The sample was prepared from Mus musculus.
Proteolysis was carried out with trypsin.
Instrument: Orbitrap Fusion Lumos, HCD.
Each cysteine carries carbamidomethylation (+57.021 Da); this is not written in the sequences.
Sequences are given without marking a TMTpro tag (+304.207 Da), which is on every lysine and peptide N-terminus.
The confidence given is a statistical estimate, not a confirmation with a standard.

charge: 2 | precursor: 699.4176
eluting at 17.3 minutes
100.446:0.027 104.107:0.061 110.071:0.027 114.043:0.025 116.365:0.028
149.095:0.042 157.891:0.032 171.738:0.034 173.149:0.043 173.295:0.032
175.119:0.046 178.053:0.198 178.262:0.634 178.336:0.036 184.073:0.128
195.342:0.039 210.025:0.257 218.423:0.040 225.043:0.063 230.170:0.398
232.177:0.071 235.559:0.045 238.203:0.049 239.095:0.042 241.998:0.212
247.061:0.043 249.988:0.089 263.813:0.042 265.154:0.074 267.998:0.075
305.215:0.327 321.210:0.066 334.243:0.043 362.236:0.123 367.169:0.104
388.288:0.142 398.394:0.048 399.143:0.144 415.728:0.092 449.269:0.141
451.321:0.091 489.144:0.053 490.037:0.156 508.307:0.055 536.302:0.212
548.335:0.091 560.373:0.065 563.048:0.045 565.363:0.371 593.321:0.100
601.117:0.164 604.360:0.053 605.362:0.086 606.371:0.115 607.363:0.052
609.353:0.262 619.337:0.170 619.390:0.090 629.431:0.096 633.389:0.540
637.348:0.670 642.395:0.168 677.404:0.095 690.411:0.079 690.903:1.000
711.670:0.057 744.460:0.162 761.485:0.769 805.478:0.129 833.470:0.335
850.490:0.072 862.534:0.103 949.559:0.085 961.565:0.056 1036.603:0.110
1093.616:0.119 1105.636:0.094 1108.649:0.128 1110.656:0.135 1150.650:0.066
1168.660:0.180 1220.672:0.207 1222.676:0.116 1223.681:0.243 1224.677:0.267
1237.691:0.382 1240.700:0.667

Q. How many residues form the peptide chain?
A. 8 amino acid residues.

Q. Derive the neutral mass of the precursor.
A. 1396.821 Da, the result of (m/z minus 1.00728) times 2.

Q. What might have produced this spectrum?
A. GSSTPVKN - near certain

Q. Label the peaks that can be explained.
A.
- precursor-NH3++, 690.90
- y4, 761.49
- b4, 637.35
- b7++, 633.39
- y2, 565.36
- b6, 833.47
- cleaved tag, 305.22
- a4, 609.35
- b3, 536.30
- b4-H2O, 619.34
- y4-NH3, 744.46
- b2, 449.27
- a6, 805.48
- b1, 362.24
- y7, 1036.60
- y5, 862.53
- internal-PVK, 629.43
- y2-NH3, 548.34
- y6, 949.56
- precursor-H2O++, 690.41
- a3, 508.31
- a1, 334.24

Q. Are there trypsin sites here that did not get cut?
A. 1 (after K7).

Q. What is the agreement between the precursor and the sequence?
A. m/z (calc) = 699.4158; error = +2.5 ppm.

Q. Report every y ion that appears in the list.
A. y2, y4, y5, y6 and y7.

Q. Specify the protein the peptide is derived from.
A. Dynactin subunit 6 (Dctn6, Q9WUB4), residues 183 to 190.